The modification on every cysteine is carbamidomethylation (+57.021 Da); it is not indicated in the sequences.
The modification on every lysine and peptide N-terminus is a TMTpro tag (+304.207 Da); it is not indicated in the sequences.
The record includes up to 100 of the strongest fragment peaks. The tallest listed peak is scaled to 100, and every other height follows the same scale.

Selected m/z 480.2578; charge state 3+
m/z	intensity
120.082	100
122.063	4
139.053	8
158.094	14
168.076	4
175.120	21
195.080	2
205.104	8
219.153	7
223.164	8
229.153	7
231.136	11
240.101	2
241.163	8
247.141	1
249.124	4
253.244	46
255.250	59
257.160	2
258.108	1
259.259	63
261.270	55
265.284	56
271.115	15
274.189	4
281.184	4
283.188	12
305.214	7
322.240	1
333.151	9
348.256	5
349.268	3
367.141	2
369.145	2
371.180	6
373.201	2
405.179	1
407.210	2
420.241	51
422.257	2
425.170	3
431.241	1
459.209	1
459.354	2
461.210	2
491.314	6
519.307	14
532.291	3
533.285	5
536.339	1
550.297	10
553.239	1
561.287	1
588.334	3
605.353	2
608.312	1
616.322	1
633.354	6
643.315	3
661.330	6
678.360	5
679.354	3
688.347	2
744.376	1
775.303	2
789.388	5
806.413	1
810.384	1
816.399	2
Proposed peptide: DVNQQEFVR, 0.99
Formula: C56[13C]7H100N16[15N]2O20
Calculated mass: 1437.7537 Da
Error: -1.5 ppm
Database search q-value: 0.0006
Order not shown by the fragments: E6-F7
Matched peaks: 120.082 = immonium F, 420.241 = b1, 175.120 = y1, 519.307 = b2, 158.094 = y1-NH3, 550.297 = y4, 305.214 = tag ion, 661.330 = y5-NH3, 633.354 = b3, 491.314 = a2, 678.360 = y5, 789.388 = y6-NH3, 274.189 = y2, 532.291 = y4-H2O, 605.353 = a3, 257.160 = y2-NH3, 405.179 = QEF internal, 806.413 = y6, 616.322 = b3-NH3, 744.376 = b4-NH3

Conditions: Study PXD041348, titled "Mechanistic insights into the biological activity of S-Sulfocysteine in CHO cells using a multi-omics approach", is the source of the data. Source organism: Cricetulus griseus. Sample details: run type: fraction series; strain: CHO-K1 GS; material: cells; extract: tryptic peptides, high pH reversed-phase fraction; fraction: fraction 1. The digestion used trypsin. Recorded on timsTOF Pro.